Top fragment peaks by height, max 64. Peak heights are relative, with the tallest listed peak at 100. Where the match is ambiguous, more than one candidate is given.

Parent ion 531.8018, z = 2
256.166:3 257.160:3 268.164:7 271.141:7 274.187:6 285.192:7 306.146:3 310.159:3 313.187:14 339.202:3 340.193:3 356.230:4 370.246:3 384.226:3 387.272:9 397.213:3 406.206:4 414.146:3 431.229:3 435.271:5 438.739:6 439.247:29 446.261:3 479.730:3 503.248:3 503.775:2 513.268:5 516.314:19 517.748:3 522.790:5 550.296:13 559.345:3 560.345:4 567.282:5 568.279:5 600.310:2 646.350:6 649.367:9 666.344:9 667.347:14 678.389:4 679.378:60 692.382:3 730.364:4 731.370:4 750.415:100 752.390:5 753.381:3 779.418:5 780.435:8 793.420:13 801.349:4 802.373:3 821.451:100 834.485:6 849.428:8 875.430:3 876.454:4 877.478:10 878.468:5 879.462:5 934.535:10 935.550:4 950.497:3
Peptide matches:
1. GALAAYELVR	almost certain
Modifications: none; Elemental formula: C48H79N13O14; Matched intensity: 56%; Backbone bonds with an ion: 7 of 9; Protein match: Histidine ammonia-lyase (hutH, Q1D6R1); Precursor neutral mass: 1061.589 Da; Stretches of unproven order: G1-A2, V9-R10
Peak assignments:
256.166 3 ALA internal
257.160 3 y2-NH3
268.164 7 ?
271.141 7 ?
274.187 6 y2
285.192 7 a4
306.146 3 AAY internal
310.159 3 ?
313.187 14 b4
339.202 3 ?
340.193 3 y5²⁺
356.230 4 a5
370.246 3 y3-NH3
384.226 3 b5
387.272 9 y3
397.213 3 ?
406.206 4 ?
414.146 3 ?
431.229 3 ?
435.271 5 ?
438.739 6 ?
439.247 29 ?
446.261 3 ?
479.730 3 ?
503.248 3 ?
503.775 2 ?
513.268 5 ?
516.314 19 y4
517.748 3 ?
522.790 5 ?
550.296 13 ?
559.345 3 ?
560.345 4 ?
567.282 5 ?
568.279 5 ?
600.310 2 ?
646.350 6 ?
649.367 9 ?
666.344 9 ?
667.347 14 ?
678.389 4 ?
679.378 60 y5
692.382 3 ?
730.364 4 ?
731.370 4 ?
750.415 100 y6
752.390 5 ?
753.381 3 ?
779.418 5 ?
780.435 8 ?
793.420 13 ?
801.349 4 ?
802.373 3 ?
821.451 100 y7
834.485 6 ?
849.428 8 ?
875.430 3 ?
876.454 4 ?
877.478 10 ?
878.468 5 ?
879.462 5 ?
934.535 10 y8
935.550 4 ?
950.497 3 ?

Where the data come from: The biological material was derived from Myxococcus xanthus. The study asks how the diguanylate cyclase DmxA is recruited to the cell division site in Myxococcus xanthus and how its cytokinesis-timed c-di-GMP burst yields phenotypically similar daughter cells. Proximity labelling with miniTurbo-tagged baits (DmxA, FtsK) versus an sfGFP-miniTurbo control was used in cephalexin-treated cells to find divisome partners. Recorded for this sample: material: cells; treatment: biotin 100 µM and cephalexin 35 µg/ml; time: 4 h; medium: 1% CTT liquid medium; extract: streptavidin enrichment of biotinylated proteins, on-bead tryptic digest. Peptides were produced with trypsin as the protease. The fragmentation method was HCD, and the measurements were made on Orbitrap Exploris 480.